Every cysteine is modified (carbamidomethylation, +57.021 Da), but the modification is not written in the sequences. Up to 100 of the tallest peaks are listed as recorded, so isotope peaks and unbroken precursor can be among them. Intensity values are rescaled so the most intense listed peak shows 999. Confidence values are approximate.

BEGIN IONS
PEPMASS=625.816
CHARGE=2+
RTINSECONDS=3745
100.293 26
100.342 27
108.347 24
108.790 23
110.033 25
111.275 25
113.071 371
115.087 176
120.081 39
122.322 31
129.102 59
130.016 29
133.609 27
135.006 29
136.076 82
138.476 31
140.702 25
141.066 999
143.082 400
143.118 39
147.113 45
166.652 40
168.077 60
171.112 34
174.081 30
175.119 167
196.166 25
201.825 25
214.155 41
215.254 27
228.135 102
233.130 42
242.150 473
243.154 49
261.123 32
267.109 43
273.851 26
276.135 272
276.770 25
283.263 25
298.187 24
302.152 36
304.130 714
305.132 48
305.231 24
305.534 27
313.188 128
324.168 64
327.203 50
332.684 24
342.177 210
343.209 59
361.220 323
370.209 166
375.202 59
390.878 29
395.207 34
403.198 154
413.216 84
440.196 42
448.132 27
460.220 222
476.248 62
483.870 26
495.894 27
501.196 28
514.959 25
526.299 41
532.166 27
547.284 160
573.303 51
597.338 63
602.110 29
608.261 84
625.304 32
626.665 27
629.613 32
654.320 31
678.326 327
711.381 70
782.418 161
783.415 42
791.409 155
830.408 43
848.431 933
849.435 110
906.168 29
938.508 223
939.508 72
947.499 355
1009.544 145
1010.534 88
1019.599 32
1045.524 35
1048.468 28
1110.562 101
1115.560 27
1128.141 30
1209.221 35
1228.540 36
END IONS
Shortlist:
* (carb)-PYVGLMADSVR (0.99)
Intensity explained: 56%
Bonds covered: 9 of 10
Residues the ladder does not order: S9-V10
What each peak is:
113.07  a1
136.08  imm. Y
141.07  b1
143.12  GL-CO internal
171.11  GL internal
175.12  y1
276.14  a2
302.15  GLM internal
304.13  b2
305.13  b2 isotope
343.21  y3-H2O
361.22  y3
375.20  a3
403.20  b3
460.22  b4
476.25  y4
547.28  y5
573.30  b5
678.33  y6
791.41  y7
848.43  y8
849.44  y8 isotope
947.50  y9
1110.56  y10

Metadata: The material is from Homo sapiens. Peptides were generated by digestion with trypsin. Fragmentation mode: HCD.